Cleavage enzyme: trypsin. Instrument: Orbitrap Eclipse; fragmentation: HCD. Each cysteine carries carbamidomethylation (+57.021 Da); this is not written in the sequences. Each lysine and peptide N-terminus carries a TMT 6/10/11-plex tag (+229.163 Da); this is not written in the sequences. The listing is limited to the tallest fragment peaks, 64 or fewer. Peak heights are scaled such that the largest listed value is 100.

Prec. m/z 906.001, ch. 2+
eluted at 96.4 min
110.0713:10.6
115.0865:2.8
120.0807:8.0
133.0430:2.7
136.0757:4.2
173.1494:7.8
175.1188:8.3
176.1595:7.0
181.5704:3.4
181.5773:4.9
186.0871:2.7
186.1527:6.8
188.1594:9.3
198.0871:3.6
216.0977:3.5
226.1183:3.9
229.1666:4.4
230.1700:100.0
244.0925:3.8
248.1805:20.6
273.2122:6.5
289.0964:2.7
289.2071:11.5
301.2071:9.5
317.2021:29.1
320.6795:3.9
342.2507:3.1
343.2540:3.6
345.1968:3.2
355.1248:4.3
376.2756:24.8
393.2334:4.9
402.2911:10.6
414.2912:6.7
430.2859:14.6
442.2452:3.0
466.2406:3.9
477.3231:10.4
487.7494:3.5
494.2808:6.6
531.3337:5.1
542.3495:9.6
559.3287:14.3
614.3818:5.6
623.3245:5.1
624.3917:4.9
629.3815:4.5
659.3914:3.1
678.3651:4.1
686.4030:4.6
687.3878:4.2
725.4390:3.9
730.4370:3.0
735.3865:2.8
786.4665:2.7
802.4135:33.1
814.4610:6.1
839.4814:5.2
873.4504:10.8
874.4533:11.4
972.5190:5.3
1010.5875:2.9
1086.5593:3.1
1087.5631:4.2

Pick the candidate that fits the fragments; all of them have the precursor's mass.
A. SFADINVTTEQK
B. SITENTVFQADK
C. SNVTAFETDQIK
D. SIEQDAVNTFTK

D, which is SIEQDAVNTFTK.

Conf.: high
Matched peaks:
120.0807	imm(F)
230.1700	tag ion
289.2071	a1
317.2021	b1
376.2756	y1
402.2911	a2
430.2859	b2
477.3231	y2
531.3337	a3
559.3287	b3
624.3917	y3
659.3914	a4
687.3878	b4
725.4390	y4
802.4135	b5
839.4814	y5
873.4504	b6
874.4533	b6 13C
972.5190	b7
1086.5593	b8
1087.5631	b8 13C